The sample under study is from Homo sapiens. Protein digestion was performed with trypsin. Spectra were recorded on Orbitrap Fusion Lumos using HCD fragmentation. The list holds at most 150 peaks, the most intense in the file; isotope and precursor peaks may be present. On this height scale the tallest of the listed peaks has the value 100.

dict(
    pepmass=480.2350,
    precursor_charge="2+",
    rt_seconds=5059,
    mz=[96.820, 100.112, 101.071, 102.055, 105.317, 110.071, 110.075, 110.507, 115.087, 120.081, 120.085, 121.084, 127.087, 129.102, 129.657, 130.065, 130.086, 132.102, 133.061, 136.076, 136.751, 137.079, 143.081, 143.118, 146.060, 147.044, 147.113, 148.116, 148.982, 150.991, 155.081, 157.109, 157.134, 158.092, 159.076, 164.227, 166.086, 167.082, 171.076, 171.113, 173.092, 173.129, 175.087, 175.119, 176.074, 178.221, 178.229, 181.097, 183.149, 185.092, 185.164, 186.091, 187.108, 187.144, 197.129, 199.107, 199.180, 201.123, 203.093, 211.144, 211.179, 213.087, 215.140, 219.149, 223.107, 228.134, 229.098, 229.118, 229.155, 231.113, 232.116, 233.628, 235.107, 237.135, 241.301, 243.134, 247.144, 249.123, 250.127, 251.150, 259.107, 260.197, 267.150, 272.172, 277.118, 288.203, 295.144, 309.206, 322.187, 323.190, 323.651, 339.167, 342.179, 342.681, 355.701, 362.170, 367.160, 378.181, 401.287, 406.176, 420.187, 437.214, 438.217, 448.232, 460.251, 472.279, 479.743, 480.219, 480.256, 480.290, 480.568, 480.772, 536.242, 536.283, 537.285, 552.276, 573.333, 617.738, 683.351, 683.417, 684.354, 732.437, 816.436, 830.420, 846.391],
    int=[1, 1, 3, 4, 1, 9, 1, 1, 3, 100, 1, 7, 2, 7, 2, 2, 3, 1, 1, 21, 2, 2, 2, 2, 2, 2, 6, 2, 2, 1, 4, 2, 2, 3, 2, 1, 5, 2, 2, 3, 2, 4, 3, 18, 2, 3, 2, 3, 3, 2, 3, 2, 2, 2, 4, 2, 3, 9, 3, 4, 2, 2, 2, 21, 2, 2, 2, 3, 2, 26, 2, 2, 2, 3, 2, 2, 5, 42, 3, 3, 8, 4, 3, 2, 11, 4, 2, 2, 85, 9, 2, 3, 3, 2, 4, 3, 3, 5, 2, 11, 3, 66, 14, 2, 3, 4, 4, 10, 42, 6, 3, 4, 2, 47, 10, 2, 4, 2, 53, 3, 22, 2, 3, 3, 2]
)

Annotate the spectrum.
175.12 (y_1) | 322.19 (y_2) | 437.21 (y_3) | 536.28 (y_4) | 683.35 (y_5) | 342.18 (y_5^2) | 830.42 (y_6) | 277.12 (b_2) | 157.11 (y_1-H2O) | 158.09 (y_1-NH3) | 420.19 (y_3-NH3) | 259.11 (b_2-H2O) | 406.18 (b_3-H2O) | 102.06 (a_1) | 249.12 (a_2) | 219.15 (int FV-CO) | 247.14 (int FV) | 267.15 (int FF-CO) | 295.14 (int FF) | 362.17 (int FVD) | 120.08 (imm F) | 121.08 (imm F isotope) | 250.13 (a_2 isotope) | 323.19 (y_2 isotope) | 342.68 (y_5^2 isotope) | 438.22 (y_3 isotope) | 537.29 (y_4 isotope) | 684.35 (y_5 isotope)

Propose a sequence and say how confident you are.
1) EFFVDFR - 0.99

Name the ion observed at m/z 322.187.
The peak at m/z 322.187 is assigned to y_2, which represents the last 2 residues (FR), charge 1+.

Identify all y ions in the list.
y1, y2, y3, y4, y5 and y6.